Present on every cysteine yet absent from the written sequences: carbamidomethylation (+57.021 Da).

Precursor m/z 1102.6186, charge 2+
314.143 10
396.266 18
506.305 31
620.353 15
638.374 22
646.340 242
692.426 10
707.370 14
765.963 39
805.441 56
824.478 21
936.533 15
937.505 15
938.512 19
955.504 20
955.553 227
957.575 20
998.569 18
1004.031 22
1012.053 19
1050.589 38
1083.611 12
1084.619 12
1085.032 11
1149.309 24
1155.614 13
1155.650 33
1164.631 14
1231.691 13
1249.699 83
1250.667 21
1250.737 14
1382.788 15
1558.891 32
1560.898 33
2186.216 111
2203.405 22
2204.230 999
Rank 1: PINVVNSVNLAQPVIPESSVK
Match probability: 90%
Modifications: none
Backbone bonds with an ion: 5 of 20
Order taken from the database: P1-N9, P13-I15, P16-K21
Peak labels:
mz,ion
506.305,b5-NH3
646.340,y6
707.370,b7-NH3
805.441,b8-H2O
937.505,b9
938.512,y9-NH3
955.553,y9
1050.589,b10
1083.611,y10
1084.619,y10 M+1
1231.691,b12-H2O
1249.699,b12
1558.891,b15
2204.230,precursor

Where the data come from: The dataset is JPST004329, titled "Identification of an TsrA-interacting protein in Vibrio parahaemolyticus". The sample: organism: Vibrio parahaemolyticus; strain: RIMD2210633. Digestion: trypsin.